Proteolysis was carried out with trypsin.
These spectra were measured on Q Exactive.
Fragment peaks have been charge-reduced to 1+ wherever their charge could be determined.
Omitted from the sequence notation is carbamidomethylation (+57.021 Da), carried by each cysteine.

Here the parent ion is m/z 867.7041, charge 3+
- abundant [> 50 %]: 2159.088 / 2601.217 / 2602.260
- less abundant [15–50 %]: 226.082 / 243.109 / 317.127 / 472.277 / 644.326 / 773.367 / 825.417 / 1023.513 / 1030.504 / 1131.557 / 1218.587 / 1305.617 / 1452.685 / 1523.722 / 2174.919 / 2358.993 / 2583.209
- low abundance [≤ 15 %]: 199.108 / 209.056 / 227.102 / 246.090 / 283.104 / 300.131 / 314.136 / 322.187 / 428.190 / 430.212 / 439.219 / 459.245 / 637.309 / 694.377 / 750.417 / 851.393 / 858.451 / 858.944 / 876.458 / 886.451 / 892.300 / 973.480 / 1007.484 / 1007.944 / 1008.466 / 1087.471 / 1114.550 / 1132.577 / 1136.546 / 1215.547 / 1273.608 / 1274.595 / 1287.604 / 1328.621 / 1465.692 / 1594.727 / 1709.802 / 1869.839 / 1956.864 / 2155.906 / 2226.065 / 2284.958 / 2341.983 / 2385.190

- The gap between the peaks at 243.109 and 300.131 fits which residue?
  Spacing 57.022 -> glycine (G), residue mass 57.021.

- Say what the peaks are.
  b2-NH3 226.082, b2 243.109, b3-NH3 283.104, b3 300.131, y2 322.187, b4 428.190, y3 459.245, y5 644.326, y6 773.367, y7 886.451, b8 892.300, y8 973.480, y9 1030.504, y19++ 1087.471, y10 1131.557, y11 1218.587, y12-H2O 1287.604, y12 1305.617, y13 1452.685, y14 1523.722, y15 1709.802, y16 1869.839, y17 1956.864, y19-H2O 2155.906, y20-NH3 2284.958, y21-NH3 2341.983, y21 2358.993

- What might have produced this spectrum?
  NQGQCGSCWAFSSTGSLEGQHFR
P(correct): 99%

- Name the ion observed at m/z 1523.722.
  The ion at m/z 1523.722 is y14, corresponding to the last 14 residues (AFSSTGSLEGQHFR), charge 1+.